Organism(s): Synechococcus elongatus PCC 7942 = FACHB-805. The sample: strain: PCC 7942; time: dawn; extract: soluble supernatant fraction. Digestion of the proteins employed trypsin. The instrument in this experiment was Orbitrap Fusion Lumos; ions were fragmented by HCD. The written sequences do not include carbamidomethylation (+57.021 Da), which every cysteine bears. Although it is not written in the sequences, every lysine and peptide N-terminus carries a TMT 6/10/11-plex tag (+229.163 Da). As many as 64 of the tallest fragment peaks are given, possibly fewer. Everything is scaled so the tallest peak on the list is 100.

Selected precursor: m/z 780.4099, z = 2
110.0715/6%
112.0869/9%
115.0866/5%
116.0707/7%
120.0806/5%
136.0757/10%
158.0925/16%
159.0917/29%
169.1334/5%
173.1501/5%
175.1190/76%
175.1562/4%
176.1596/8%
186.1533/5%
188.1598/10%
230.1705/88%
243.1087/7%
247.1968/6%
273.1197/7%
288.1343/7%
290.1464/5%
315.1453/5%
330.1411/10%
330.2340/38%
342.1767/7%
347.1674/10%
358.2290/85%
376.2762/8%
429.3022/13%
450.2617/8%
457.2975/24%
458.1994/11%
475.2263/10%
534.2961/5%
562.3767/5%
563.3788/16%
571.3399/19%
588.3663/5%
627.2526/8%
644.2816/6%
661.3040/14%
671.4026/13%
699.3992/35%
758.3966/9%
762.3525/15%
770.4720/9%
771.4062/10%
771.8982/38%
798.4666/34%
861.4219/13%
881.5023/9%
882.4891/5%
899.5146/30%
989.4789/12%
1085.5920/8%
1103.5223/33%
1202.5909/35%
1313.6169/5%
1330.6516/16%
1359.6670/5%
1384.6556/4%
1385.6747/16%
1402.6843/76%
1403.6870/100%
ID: QVNQVTWQGDR
How sure: 0.99
Modified residues: only the fixed ones; Molecular formula: C64[13C]4H107N20[15N]O21; Cleavages seen: 10 of 10; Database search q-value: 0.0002; Measured neutral mass: 1558.805 Da; Residues whose order the peaks leave open: none
Annotated peaks:
110.0715/6% unknown
112.0869/9% imm(R-NH3)
115.0866/5% unknown
116.0707/7% unknown
120.0806/5% unknown
136.0757/10% unknown
158.0925/16% y1-NH3
159.0917/29% imm(W)
169.1334/5% unknown
173.1501/5% unknown
175.1190/76% y1
175.1562/4% unknown
176.1596/8% unknown
186.1533/5% unknown
188.1598/10% unknown
230.1705/88% cleaved tag
243.1087/7% internal-NQ
247.1968/6% unknown
273.1197/7% y2-NH3
288.1343/7% internal-TW
290.1464/5% y2
315.1453/5% internal-WQ
330.1411/10% y3-NH3
330.2340/38% a1
342.1767/7% internal-VNQ
347.1674/10% y3
358.2290/85% b1
376.2762/8% unknown
429.3022/13% a2
450.2617/8% unknown
457.2975/24% b2
458.1994/11% y4-NH3
475.2263/10% y4
534.2961/5% unknown
562.3767/5% unknown
563.3788/16% unknown
571.3399/19% b3
588.3663/5% unknown
627.2526/8% unknown
644.2816/6% y5-NH3
661.3040/14% y5
671.4026/13% a4
699.3992/35% b4
758.3966/9% unknown
762.3525/15% y6
770.4720/9% a5
771.4062/10% precursor-H2O++
771.8982/38% precursor-NH3++
798.4666/34% b5
861.4219/13% y7
881.5023/9% b6-H2O
882.4891/5% b6-NH3
899.5146/30% b6
989.4789/12% y8
1085.5920/8% b7
1103.5223/33% y9
1202.5909/35% y10
1313.6169/5% unknown
1330.6516/16% unknown
1359.6670/5% unknown
1384.6556/4% unknown
1385.6747/16% unknown
1402.6843/76% unknown
1403.6870/100% unknown